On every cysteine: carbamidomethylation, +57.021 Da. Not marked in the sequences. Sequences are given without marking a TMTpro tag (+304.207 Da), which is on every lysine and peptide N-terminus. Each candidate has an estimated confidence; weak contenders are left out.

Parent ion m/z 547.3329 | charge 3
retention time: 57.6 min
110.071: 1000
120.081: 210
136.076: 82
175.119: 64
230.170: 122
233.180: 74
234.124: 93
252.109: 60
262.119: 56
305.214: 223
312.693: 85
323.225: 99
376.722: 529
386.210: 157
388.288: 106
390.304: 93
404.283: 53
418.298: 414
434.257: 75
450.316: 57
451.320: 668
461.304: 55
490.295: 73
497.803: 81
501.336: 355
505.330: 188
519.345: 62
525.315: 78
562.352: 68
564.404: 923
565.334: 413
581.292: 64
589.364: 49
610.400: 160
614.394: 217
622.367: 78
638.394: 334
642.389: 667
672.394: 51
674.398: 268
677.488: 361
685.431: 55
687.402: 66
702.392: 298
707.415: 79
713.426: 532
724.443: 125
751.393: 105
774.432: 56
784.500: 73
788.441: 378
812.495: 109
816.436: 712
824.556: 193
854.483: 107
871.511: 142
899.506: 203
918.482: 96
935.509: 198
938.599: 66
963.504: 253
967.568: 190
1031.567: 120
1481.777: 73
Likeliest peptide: LM(ox)HNFILK (99%)
Elemental formula: C64[13C]14H128N14[15N]4O17S | Calculated mass: 1638.9777 Da | Matched intensity: 59% | Bond coverage: 7 of 7 | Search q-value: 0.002 | Termini: one end was not made by the enzyme | Residues whose order the peaks leave open: none
Annotated peaks: 451.320 -> y1, 564.404 -> y2, 677.488 -> y3, 824.556 -> y4, 938.599 -> y5, 418.298 -> b1, 565.334 -> b2, 702.392 -> b3, 816.436 -> b4, 963.504 -> b5, 501.336 -> b2-CH4SO, 638.394 -> b3-CH4SO, 899.506 -> b5-CH4SO, 390.304 -> a1, 674.398 -> a3, 788.441 -> a4, 935.509 -> a5, 234.124 -> int(NF-CO), 252.109 -> int(HN), 262.119 -> int(NF), 110.071 -> imm H, 120.081 -> imm F, 305.214 -> whole tag

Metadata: Origin (species): Rattus norvegicus. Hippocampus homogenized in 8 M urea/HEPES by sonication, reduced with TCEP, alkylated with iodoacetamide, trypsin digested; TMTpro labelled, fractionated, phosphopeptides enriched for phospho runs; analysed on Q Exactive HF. Recorded for this sample: material: hippocampus; time: aged (70 weeks old at start); tmt mix: ethanol gavage and water gavage rats; fraction: 19. Proteolysis was carried out with trypsin. The instrument used was Q Exactive HF.